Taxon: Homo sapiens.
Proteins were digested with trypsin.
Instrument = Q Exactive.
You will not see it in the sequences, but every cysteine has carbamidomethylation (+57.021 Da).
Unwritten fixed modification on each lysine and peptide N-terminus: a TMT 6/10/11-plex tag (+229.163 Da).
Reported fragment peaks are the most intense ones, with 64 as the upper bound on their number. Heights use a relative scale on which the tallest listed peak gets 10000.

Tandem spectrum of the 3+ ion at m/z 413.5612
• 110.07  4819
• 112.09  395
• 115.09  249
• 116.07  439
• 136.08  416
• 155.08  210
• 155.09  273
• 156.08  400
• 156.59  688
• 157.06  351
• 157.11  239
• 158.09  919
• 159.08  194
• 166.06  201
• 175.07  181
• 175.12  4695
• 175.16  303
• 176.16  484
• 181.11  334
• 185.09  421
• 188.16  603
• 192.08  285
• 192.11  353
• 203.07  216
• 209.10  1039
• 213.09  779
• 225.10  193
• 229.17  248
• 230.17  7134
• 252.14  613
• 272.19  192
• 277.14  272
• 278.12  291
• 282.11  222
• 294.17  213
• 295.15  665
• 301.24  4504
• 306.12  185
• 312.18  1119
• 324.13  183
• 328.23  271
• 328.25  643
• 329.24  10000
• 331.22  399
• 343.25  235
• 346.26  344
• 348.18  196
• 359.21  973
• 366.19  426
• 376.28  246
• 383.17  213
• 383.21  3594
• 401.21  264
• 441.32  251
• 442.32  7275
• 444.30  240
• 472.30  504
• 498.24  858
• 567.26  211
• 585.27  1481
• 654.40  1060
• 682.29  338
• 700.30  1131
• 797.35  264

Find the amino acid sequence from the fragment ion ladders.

The precursor appears at m/z 413.5612 with charge 3+; its neutral mass is 1237.662 Da.

We read the y series from the C-terminus, starting from water plus a proton (19.018):
y1 175.12: +156.10 = R
y2 312.18: +137.06 = H
y3 383.21: +71.03 = A
y4 498.24: +115.03 = D
y5 585.27: +87.03 = S
y6 700.30: +115.03 = D
y7 797.35: +97.05 = P
Mass difference, last y ion to MH+: 441.32 = a gap that may be L/I + V, after taking off the terminal +229.16 (this step gives no order)

b ladder, starting at 1.007 for a proton, read from the N-terminus:
b1 329.24: +328.23 = V with the terminal +229.16
b2 442.32: +113.08 = L/I
b4 654.40: +212.08 = a gap that may be D + P (this step gives no order)

The matched peptide is VIPDSDAHR, calculated mass 1237.662 Da. The ladders do not distinguish L from I.

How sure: 99%
Matched peaks: 110.07: imm H, 112.09: imm R-NH3, 156.59: y2^2, 157.11: y1-H2O, 158.09: y1-NH3, 175.07: DS-CO internal, 175.12: y1, 181.11: AH-CO internal, 185.09: PD-CO internal, 192.11: y3^2, 203.07: DS internal, 209.10: AH internal, 213.09: PD internal, 230.17: intact tag, 294.17: y2-H2O, 295.15: y2-NH3, 301.24: a1, 312.18: y2, 324.13: DAH internal, 329.24: b1, 366.19: y3-NH3, 383.21: y3, 442.32: b2, 498.24: y4, 567.26: y5-H2O, 585.27: y5, 654.40: b4, 682.29: y6-H2O, 700.30: y6, 797.35: y7